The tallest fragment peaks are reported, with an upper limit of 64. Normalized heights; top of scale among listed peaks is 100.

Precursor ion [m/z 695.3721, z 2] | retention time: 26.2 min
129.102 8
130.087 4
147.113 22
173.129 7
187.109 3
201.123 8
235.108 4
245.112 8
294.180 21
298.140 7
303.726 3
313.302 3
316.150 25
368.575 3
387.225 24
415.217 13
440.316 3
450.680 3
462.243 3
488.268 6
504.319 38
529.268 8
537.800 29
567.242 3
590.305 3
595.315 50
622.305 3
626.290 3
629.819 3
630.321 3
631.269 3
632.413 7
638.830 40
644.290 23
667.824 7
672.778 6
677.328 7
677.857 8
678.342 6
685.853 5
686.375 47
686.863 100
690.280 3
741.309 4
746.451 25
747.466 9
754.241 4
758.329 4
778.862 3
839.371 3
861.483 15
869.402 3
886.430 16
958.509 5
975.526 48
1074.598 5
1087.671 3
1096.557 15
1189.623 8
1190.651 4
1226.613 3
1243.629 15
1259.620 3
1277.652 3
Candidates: {"LSDVNDNKPIFK": "firm, 99%"}
PTMs: none; Precursor error: -0.2 ppm; Cleavages seen: 10 of 11; Stretches of unproven order: P9-I10
Annotation:
y1-H2O 129.102
y1-NH3 130.087
y1 147.113
a2 173.129
b2 201.123
y2 294.180
b3-H2O 298.140
b3 316.150
a4 387.225
b4 415.217
y8++ 488.268
y4 504.319
b5 529.268
y9++ 537.800
y10++ 595.315
y11-H2O++ 629.819
y11-NH3++ 630.321
y5 632.413
y11++ 638.830
b6 644.290
p-H2O++ 686.375
p-NH3++ 686.863
b7-NH3 741.309
y6 746.451
b7 758.329
y7 861.483
b8-NH3 869.402
b8 886.430
y8-NH3 958.509
y8 975.526
y9 1074.598
b10 1096.557
y10 1189.623
b11-NH3 1226.613
b11 1243.629
y11-NH3 1259.620

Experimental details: Recorded for this sample: run type: standard. Fragmented using HCD. Sample: chemically synthesised peptides.